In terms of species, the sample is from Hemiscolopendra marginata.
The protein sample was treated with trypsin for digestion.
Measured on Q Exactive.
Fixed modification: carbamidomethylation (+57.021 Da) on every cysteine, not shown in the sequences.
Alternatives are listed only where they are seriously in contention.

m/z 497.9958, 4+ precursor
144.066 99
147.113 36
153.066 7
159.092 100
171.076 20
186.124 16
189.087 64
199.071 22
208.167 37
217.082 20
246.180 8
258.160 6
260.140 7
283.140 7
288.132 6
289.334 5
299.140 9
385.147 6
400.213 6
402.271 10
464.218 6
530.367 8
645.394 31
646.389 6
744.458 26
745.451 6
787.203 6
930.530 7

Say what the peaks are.
* 147.113 = y1 +K
* 246.180 = y2 +V
* 402.271 = y4 +GV
* 530.367 = y5 +K
* 645.394 = y6 +D
* 744.458 = y7 +V
* 930.530 = y8 +W
* 217.082 = b2 +DT
* 199.071 = b2-H2O
* 189.087 = a2
* 186.124 = GK internal
* 260.140 = TW-CO internal
* 288.132 = TW internal
* 159.092 = immonium W

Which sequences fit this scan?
{"DTDGKYYDTWVDKGVVK": "99%"}